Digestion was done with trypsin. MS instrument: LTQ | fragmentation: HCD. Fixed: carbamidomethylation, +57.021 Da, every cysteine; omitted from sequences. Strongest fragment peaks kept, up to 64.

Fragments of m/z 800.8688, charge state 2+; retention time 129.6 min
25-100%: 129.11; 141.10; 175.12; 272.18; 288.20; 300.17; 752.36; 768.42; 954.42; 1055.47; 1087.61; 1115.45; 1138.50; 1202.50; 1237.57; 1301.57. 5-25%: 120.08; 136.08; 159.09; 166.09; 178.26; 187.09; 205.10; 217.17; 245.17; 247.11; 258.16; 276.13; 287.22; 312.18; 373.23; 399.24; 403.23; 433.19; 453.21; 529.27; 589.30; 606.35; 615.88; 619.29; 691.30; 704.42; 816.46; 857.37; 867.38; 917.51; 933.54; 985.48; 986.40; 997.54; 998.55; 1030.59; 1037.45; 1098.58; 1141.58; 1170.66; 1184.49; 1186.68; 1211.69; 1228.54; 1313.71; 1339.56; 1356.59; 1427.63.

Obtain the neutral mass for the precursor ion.
Multiplying (m/z − 1.00728) by 2 gives a neutral mass of 1599.723 Da.

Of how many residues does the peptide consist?
Peptide length = 13 residues.

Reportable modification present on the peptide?
Yes, the peptide bears oxidation on M4.

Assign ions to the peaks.
imm Y 136.08; imm W 159.09; y1 175.12; VM(+15.99) internal 247.11; a2 272.18; y2 288.20; b2 300.17; b3 399.24; y3 403.23; WVM(+15.99) internal 433.19; y5 589.30; y6 752.36; y7 867.38; y8 954.42; y9-H2O 1037.45; y9 1055.47; y10-CH4SO 1138.50; y10-H2O 1184.49; y10 1202.50; y11-CH4SO 1237.57; y11 1301.57

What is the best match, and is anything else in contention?
LWVM(+15.99)TSDYADDLR
P(correct): 0.99